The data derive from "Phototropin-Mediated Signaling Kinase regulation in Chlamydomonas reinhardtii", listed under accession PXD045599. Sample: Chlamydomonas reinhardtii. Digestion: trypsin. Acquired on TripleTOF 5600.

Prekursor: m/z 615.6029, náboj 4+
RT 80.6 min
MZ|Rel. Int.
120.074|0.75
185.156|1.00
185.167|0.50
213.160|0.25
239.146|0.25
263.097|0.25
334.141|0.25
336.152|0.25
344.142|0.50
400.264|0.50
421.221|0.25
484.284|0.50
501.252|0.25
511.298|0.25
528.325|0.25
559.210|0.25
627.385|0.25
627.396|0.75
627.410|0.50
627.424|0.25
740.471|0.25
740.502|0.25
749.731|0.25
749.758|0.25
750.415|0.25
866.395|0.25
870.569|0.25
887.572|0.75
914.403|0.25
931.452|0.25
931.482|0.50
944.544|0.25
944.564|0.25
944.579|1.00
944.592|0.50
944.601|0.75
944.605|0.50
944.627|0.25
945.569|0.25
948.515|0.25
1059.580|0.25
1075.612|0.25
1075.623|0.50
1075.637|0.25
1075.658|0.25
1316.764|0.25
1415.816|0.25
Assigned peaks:
ion	m/z
y3	400.26
y4	528.33
y5	627.40
y6	740.47
y8	944.56
y9	1075.61
y11	1316.76
y12	1415.82
y19^3+	749.73
b2	213.16
y4-NH3	511.30
a2	185.17
int. AFD	334.14
int. QKQV	484.28
Candidate peptides:
1. LVAFDNQKQVQIMGFLVQRPK, probability 0.90
PTMs: none
Explained intensity: 27%
Bond coverage: 9 of 20
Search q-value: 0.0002
Stretches of unproven order: L1-V2, A3-Q9, Q11-I12, G14-F15, R19-K21